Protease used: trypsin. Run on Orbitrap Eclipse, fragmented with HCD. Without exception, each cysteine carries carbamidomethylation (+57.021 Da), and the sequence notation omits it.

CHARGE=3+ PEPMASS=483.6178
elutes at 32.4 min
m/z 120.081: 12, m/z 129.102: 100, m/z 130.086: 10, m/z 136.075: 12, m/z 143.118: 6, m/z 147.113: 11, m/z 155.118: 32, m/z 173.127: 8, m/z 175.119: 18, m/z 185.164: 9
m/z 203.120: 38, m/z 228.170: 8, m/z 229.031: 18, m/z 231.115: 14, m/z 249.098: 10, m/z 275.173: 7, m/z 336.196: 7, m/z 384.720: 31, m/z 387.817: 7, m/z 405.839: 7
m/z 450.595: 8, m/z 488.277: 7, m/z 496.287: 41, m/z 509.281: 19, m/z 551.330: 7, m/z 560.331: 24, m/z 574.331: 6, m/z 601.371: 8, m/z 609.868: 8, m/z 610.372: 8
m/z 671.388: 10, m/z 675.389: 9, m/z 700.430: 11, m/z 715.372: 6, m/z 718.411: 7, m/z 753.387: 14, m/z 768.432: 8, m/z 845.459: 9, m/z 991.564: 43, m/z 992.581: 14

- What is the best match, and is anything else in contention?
  VMVKPGSIKPHQK
Est. probability: 99%

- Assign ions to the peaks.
  m/z 147.113: y1 +K
m/z 275.173: y2 +Q
m/z 509.281: y4 +PH
m/z 991.564: y9
m/z 496.287: y9 2+
m/z 560.331: y10 2+ +K
m/z 609.868: y11 2+ +V
m/z 675.389: y12 2+ +M
m/z 450.595: y12 3+
m/z 231.115: b2 +VM
m/z 129.102: y1-H2O
m/z 130.086: y1-NH3
m/z 551.330: y10-H2O 2+
m/z 203.120: a2
m/z 610.372: y11 2+ 13C